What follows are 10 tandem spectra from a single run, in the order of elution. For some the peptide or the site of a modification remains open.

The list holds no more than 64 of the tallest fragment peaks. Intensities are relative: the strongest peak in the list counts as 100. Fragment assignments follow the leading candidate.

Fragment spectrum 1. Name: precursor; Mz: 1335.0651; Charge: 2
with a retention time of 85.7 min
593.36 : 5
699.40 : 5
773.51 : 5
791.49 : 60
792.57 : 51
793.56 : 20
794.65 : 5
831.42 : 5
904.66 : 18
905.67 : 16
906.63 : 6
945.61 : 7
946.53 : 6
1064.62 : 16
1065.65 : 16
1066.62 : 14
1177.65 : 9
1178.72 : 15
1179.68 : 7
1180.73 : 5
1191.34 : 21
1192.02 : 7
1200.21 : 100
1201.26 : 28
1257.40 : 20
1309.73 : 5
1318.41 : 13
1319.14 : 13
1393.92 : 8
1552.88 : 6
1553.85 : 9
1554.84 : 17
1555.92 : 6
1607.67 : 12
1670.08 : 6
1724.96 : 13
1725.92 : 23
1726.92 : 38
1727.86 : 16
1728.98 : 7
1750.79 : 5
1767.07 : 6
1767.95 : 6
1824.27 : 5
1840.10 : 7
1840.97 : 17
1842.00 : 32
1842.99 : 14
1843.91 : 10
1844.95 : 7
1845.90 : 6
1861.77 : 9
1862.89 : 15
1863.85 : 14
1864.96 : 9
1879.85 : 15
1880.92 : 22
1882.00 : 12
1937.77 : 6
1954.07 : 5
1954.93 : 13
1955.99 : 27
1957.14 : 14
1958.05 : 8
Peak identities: y7 = 791.49 | y8 = 904.66 | y9 = 1064.62 | y15 = 1724.96 | y10 = 1177.65 | b17-NH3 = 1861.77 | y16 = 1840.10 | b9 = 945.61 | y13 = 1552.88 | y5 = 593.36 | b7-NH3 = 699.40 | y7-H2O = 773.51 | y17 = 1954.07
Leading candidate: GTNPC(cam)SVNN(deam)GDC(cam)SQLC(cam)LPTSETTR (0.60) / GTNPC(cam)SVNNGDC(cam)SQ(deam)LC(cam)LPTSETTR (0.10) / GTNPC(cam)SVN(deam)NGDC(cam)SQLC(cam)LPTSETTR (0.10) / GTN(deam)PC(cam)SVNNGDC(cam)SQLC(cam)LPTSETTR (0.05)
These differ only in where the modification sits.

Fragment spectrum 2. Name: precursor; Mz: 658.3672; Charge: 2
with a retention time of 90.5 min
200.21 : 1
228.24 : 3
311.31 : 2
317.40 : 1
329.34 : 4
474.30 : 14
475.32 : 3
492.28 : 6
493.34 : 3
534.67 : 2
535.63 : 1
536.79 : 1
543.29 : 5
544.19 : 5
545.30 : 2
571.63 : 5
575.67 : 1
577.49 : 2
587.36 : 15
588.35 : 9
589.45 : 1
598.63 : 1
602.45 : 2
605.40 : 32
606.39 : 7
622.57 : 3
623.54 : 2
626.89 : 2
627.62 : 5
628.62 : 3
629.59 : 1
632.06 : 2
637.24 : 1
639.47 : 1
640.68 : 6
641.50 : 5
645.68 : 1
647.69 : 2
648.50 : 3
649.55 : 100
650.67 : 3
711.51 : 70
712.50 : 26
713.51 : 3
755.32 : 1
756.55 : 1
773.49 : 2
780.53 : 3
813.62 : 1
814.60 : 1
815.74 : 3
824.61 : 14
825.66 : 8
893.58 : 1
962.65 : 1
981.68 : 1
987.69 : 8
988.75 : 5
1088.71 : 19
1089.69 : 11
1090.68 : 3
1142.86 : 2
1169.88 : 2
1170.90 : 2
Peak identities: precursor-H2O²⁺ = 649.55 | y7 = 711.51 | b5 = 605.40 | y7+i = 712.50 | y10 = 1088.71 | b5-H2O = 587.36 | b4-H2O = 474.30 | y8 = 824.61 | y10+i = 1089.69 | y9 = 987.69 | y8+i = 825.66 | b5+i = 606.39 | b4 = 492.28 | y5 = 543.29 | y9+i = 988.75 | b3 = 329.34 | b2 = 228.24 | b4+i = 493.34 | b7 = 773.49
Leading candidate: (cam)-VATYLPAPEGLK (0.55) / something unlisted (0.45)

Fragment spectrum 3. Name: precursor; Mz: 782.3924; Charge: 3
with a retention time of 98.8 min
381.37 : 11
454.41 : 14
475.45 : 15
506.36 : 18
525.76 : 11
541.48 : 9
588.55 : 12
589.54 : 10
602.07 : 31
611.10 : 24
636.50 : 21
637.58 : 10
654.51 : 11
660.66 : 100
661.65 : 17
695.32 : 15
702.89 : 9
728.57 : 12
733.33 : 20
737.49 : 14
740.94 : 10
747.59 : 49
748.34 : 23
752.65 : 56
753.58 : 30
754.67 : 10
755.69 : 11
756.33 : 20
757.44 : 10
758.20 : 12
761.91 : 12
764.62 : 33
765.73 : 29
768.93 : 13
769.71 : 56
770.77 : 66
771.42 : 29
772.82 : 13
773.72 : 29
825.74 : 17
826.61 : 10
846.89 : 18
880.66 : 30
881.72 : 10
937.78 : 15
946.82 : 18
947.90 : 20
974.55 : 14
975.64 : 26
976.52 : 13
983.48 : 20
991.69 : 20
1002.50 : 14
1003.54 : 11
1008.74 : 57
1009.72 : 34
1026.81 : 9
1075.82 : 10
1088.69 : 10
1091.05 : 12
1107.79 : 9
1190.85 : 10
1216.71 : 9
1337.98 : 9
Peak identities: b13-H2O²⁺ = 660.66 | y9 = 1008.74 | y7 = 752.65 | b7 = 769.71 | y9+i = 1009.72 | y8 = 880.66 | y7+i = 753.58 | b6-H2O = 636.50 | y9-NH3 = 991.69 | b18²⁺ = 947.90 | y16²⁺ = 846.89 | y18²⁺ = 946.82 | b4 = 454.41 | b6 = 654.51 | y3 = 381.37 | b6-H2O+i = 637.58 | y8+i = 881.72 | b13 = 1337.98 | y10 = 1107.79 | b20²⁺ = 1026.81 | b5 = 541.48
Leading candidate: (cam)-SPVISIDPPSSTVQQGQDASFK (0.70) / something unlisted (0.30)

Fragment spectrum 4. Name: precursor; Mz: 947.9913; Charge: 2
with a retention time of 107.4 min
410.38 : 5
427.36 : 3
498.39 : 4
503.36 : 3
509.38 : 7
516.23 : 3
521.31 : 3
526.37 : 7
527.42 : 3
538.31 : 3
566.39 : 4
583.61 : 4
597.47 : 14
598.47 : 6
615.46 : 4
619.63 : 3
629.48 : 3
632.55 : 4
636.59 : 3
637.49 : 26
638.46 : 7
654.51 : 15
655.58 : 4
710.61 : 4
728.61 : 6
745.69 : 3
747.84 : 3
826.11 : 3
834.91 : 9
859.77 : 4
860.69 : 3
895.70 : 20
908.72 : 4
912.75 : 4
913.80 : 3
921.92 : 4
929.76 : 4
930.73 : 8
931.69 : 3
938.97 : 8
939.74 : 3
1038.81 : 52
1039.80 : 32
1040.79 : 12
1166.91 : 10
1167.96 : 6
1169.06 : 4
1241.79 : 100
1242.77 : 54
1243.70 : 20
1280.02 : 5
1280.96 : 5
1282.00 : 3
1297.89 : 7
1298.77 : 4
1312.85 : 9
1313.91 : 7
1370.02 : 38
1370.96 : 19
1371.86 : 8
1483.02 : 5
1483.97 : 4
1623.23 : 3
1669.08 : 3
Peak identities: y11 = 1241.79 | y11+i = 1242.77 | y13 = 1370.02 | b7-NH3 = 637.49 | y13+i = 1370.96 | b7 = 654.51 | y16²⁺ = 834.91 | y12 = 1312.85 | precursor-H2O²⁺ = 938.97 | b5-NH3 = 509.38 | y12+i = 1313.91 | b5 = 526.37 | b7-NH3+i = 638.46 | y7-NH3 = 728.61 | y14 = 1483.02 | y14+i = 1483.97 | a5 = 498.39 | b6-NH3 = 566.39 | y6-NH3 = 615.46 | b7+i = 655.58 | y6 = 632.55 | b5+i = 527.42 | b7-H2O = 636.59 | y7 = 745.69 | y5 = 503.36
Leading candidate: VQANLGAPD(cam)INIEGLDAK (0.35) / something unlisted (0.65)

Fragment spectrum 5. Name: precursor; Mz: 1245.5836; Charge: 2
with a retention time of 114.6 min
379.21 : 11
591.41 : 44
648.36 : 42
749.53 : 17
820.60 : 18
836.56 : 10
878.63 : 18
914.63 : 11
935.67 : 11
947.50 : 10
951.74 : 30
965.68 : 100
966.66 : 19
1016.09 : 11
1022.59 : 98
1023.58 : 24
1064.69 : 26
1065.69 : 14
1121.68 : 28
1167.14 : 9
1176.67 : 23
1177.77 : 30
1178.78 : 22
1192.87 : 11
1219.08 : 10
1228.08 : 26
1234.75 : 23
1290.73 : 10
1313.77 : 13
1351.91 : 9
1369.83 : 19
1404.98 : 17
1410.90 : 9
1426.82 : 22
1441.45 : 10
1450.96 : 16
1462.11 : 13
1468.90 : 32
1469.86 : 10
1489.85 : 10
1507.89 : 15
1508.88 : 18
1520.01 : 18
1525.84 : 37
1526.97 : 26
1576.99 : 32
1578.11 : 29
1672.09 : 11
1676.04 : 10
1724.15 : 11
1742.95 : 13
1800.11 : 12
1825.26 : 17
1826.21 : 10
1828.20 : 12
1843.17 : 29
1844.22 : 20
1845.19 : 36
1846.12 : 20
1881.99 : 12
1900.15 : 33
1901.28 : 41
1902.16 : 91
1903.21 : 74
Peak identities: none
Leading candidate: unknown

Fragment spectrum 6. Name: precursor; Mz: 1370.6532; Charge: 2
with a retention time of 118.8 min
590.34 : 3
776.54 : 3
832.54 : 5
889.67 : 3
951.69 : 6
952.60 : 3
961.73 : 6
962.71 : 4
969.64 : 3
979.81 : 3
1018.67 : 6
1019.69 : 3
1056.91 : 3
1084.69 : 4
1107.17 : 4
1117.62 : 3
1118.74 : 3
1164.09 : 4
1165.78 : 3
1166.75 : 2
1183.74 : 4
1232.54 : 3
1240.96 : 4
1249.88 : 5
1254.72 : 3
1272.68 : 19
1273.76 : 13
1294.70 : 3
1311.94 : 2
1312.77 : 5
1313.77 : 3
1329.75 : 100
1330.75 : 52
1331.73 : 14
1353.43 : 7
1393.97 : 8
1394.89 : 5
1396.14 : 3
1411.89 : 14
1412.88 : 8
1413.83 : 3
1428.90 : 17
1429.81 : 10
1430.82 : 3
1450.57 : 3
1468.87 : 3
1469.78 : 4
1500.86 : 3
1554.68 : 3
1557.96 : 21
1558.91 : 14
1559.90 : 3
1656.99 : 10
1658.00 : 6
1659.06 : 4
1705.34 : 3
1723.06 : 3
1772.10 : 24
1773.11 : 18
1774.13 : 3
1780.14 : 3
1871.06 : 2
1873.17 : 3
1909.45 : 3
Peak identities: y11 = 1329.75 | y11+i = 1330.75 | y15 = 1772.10 | y13 = 1557.96 | y15+i = 1773.11 | y12 = 1428.90 | y13+i = 1558.91 | b14 = 1411.89 | y14 = 1656.99 | y12+i = 1429.81 | b14-H2O = 1393.97 | b14+i = 1412.88 | y8 = 1018.67 | b10-H2O = 951.69 | y14+i = 1658.00 | y23²⁺ = 1249.88 | b14-H2O+i = 1394.89 | b12 = 1183.74 | y20²⁺ = 1107.17 | b11 = 1084.69 | y9 = 1117.62 | y6 = 776.54 | y7 = 889.67 | y5 = 590.34 | b10 = 969.64 | y17²⁺ = 979.81 | y8+i = 1019.69 | y9+i = 1118.74 | b12-H2O = 1165.78 | b17 = 1723.06 | y16 = 1871.06
Leading candidate: LEGDLTGPSVDVEVPDVELE(cam)C(cam)PDAK (0.35) / LEGDLTGPSVDVEVPDVE(cam)LEC(cam)PDAK (0.30) / LEGDLTGPSVDVEVPDVELEC(cam)PD(cam)AK (0.05) / something unlisted (0.30)
These differ only in where the modification sits.

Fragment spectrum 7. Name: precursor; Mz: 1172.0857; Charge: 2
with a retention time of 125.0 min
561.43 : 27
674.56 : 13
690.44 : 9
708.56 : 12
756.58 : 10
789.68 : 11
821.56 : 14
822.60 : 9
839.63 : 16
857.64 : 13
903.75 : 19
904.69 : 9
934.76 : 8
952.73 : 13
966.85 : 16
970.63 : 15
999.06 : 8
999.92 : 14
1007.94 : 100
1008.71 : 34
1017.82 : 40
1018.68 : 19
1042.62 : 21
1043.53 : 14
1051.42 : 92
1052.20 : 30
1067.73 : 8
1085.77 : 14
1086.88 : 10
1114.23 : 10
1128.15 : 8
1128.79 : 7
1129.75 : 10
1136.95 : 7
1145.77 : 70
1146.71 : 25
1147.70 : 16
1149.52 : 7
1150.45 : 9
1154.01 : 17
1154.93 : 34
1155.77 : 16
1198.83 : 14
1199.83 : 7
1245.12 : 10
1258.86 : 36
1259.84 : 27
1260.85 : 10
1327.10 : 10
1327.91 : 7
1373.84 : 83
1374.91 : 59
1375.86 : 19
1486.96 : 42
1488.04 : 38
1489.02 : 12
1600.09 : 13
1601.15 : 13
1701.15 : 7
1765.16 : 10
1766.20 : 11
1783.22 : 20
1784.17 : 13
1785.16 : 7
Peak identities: y17²⁺ = 1007.94 | y18²⁺ = 1051.42 | y11 = 1373.84 | y9 = 1145.77 | y11+i = 1374.91 | y12 = 1486.96 | y8 = 1017.82 | y12+i = 1488.04 | y10 = 1258.86 | y4 = 561.43 | y10+i = 1259.84 | y9+i = 1146.71 | b16 = 1783.22 | y7 = 903.75 | y8+i = 1018.68 | b8-H2O = 839.63 | b9 = 970.63 | b11 = 1198.83 | b10 = 1085.77 | b9-H2O = 952.73 | b16+i = 1784.17 | b8 = 857.64 | y5 = 674.56 | y13+i = 1601.15 | y13 = 1600.09 | y6 = 789.68 | b16-H2O+i = 1766.20 | b16-H2O = 1765.16 | b10+i = 1086.88 | y7+i = 904.69 | b10-H2O = 1067.73 | y9-NH3 = 1128.79 | y14 = 1701.15 | b11+i = 1199.83
Leading candidate: EISPDTTLLDLQNNDISE(cam)LR (0.70) / something unlisted (0.30)

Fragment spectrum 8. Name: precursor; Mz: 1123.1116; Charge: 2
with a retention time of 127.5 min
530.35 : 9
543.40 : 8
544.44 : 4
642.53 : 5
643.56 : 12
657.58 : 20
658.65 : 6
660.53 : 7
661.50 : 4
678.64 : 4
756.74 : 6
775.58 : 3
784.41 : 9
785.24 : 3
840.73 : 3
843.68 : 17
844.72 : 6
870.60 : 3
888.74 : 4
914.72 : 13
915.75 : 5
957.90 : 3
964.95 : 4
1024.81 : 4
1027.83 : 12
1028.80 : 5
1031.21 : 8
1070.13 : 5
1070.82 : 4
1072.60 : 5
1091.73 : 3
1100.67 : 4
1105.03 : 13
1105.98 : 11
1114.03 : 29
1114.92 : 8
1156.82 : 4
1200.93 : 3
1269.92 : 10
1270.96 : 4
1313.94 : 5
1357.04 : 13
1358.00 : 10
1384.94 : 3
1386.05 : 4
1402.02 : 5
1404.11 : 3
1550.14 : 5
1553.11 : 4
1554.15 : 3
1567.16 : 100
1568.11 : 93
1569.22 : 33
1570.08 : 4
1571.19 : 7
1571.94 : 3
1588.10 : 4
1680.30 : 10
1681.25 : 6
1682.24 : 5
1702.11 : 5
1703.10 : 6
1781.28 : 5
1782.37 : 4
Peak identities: precursor-H2O²⁺ = 1114.03 | y6 = 657.58 | y8 = 843.68 | y9 = 914.72 | y10 = 1027.83 | y5 = 543.40 | b6-H2O = 660.53 | b16 = 1703.10 | y8+i = 844.72 | y6+i = 658.65 | y7 = 756.74 | b12-H2O = 1313.94 | y9+i = 915.75 | y15-H2O = 1550.14 | y10+i = 1028.80 | b6 = 678.64 | y11 = 1156.82 | b8 = 888.74 | y5+i = 544.44 | b8-H2O = 870.60 | b11-H2O = 1200.93 | b15-NH3 = 1571.94 | b7 = 775.58 | b13-H2O = 1384.94
Leading candidate: QSTFTLPLSNQ(deam)LASVNPSLVK (0.40) / QSTFTLPLSNQLASVNPSLVK picked at isotope +1 (0.20) / QSTFTLPLSN(deam)QLASVNPSLVK (0.15) / QSTFTLPLSNQLASVN(deam)PSLVK (0.15)

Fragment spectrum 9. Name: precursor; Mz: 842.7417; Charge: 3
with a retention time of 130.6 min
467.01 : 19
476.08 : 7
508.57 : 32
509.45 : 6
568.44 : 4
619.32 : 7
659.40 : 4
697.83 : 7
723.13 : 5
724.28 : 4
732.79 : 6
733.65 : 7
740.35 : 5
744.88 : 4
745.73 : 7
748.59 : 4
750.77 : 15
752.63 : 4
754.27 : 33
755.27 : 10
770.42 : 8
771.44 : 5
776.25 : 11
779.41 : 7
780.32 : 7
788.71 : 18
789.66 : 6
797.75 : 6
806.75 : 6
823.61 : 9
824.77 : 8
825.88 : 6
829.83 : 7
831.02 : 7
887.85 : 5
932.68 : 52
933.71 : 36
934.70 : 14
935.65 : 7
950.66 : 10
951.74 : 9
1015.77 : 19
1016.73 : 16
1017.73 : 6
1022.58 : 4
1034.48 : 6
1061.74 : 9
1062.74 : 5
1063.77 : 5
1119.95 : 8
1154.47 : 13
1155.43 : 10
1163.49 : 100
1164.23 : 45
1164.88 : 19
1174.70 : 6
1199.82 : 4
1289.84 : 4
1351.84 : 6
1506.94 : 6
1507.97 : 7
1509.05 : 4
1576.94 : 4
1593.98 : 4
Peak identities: none
Leading candidate: unidentified

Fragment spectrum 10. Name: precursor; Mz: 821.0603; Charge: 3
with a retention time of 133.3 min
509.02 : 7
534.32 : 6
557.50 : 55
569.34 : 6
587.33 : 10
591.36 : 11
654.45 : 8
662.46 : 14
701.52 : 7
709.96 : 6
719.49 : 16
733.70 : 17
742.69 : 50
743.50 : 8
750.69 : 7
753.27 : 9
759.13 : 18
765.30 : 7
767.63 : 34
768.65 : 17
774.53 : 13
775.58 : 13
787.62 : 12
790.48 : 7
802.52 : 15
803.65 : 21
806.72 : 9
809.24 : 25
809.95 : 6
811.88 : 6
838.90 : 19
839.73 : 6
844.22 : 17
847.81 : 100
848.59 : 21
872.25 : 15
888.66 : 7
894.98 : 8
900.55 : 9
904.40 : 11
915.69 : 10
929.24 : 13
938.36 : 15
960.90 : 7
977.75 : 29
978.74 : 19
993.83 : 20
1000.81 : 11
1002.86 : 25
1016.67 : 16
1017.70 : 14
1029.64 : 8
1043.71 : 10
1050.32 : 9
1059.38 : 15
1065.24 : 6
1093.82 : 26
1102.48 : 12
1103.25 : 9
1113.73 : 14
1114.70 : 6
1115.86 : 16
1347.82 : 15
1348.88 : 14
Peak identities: b19²⁺ or y18-H2O²⁺ = 1093.82 | y16²⁺ = 1002.86 | b15²⁺ = 844.22 | b8 = 802.52 | y17²⁺ = 1059.38 | y15²⁺ = 938.36 | y5 = 662.46 | y6 = 775.58 | y18²⁺ = 1102.48 | b14²⁺ = 787.62 | b6 = 587.33 | b16²⁺ = 900.55 | y7 = 888.66 | b6-H2O = 569.34 | y4 = 534.32 | y11²⁺ = 709.96
Leading candidate: DAASLESQLQD(cam)TQELLQEETR (0.65) / DAASLESQLQDTQE(cam)LLQEETR (0.05) / something unlisted (0.30)
These differ only in where the modification sits.

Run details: Derived from Homo sapiens. Recorded for this sample: material: carotid atherosclerotic plaque tissue; clinical group: carotid atherosclerosis; method: SDS-PAGE in-gel tryptic digest, label-free LC-MS/MS; fraction: gel band 1. enzyme=trypsin. Fragmentation: CID. MS2 resolution: low (0.5 m/z tolerance).